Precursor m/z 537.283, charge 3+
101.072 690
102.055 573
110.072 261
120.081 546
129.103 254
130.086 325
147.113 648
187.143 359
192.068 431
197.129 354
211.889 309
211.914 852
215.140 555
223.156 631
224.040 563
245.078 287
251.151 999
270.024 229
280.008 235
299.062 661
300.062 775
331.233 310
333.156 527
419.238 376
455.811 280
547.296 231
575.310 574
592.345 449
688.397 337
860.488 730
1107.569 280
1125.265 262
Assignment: HLPAQDEQVFNAIK
Match confidence: 0.90
PTMs: none
Chemical formula: C72H112N20O22
Calculated monoisotopic mass: 1608.8260 Da
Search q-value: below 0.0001
From protein: Serine hydroxymethyltransferase (glyA, P39148)
Taxon: Bacillus subtilis
Precursor neutral mass: 1608.827 Da
Assigned peaks: 251.151 -> b2, 101.072 -> immonium Q, 147.113 -> y1, 223.156 -> a2, 575.310 -> y5-NH3, 102.055 -> immonium E, 120.081 -> immonium F, 333.156 -> int. FNA, 592.345 -> y5, 419.238 -> b4, 130.086 -> y1-NH3, 331.233 -> y3, 110.072 -> immonium H, 129.103 -> y1-H2O, 547.296 -> b5

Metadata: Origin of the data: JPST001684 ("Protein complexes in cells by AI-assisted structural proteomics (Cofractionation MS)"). Organism(s): Bacillus subtilis subsp. subtilis str. 168. Proteolysis was carried out with trypsin. MS instrument: Q Exactive.